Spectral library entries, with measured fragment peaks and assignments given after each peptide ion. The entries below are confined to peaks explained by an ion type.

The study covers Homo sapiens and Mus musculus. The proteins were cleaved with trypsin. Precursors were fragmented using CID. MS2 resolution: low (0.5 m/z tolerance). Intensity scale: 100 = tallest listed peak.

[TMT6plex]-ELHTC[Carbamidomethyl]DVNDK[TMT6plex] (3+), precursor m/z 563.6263
376.18 20 y1
377.12 3 y1 13C
435.69 5 b5^2
472.25 3 b2
491.28 11 y2
492.25 3 y2 13C
493.27 48 b6^2
540.63 8 y7^2
542.69 46 b7^2
557.90 100 p-H2O^3
599.61 8 b8^2
605.20 31 y3
606.21 5 y3 13C
609.26 13 b3 or y8^2
657.18 18 b9^2
704.36 9 y4
705.30 3 y4 13C
819.34 9 y5
820.48 2 y5 13C
979.31 3 y6
Estimated confidence: 99%

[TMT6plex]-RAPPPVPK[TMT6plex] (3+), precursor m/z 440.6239
237.32 15 y2^2
326.14 15 b4^2
374.59 100 b5^2
376.12 27 y1
383.60 12 y5^2
386.04 8 b1
424.35 81 b6^2
434.50 28 p-H2O^3
473.14 100 y2
474.18 13 y2 13C
572.20 33 y3
748.24 19 b5
847.55 7 b6
Estimated confidence: 98%

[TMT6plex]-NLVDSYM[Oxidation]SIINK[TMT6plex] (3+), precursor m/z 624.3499
376.21 32 y1
377.17 9 y1 13C
461.27 6 b6^2
490.09 58 y2
534.63 14 b7^2
569.30 30 b8-H2O^2
578.33 13 b8^2
586.22 10 y3-NH3
603.29 100 y3
604.34 20 y3 13C
618.34 36 p-H2O^3
634.83 31 b9^2
691.43 66 b10^2
739.47 10 b11-H2O^2
748.63 31 b11^2
921.20 8 b6
1137.48 7 b8-H2O
Estimated confidence: 99%

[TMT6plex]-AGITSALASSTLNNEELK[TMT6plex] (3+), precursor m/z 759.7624
376.21 47 y1
377.24 12 y1 13C
471.06 18 b3
489.17 24 y2
490.27 8 y2 13C
618.27 16 y3
619.23 8 y3 13C
643.14 100 b12-H2O^2
830.82 34 b15^2
914.43 14 b8
915.40 5 b8 13C
951.64 30 b17^2 or y16-H2O^2
975.29 26 y6
1001.49 9 b9
Estimated confidence: 99%

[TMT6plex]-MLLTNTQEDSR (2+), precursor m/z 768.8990
262.08 46 y2
333.22 9 a1
361.32 18 b1
474.16 24 b2
587.33 23 b3
688.37 15 b4
759.99 68 p-H2O^2
849.28 9 y7
903.31 12 b6
950.26 26 y8
951.16 6 y8 13C
1031.40 8 b7
1063.41 24 y9
1160.39 14 b8
1161.38 11 b8 13C
1176.43 30 y10
1177.42 7 y10 13C
1258.35 7 b9-NH3
1275.36 100 b9
1276.33 55 b9 13C
Estimated confidence: 99%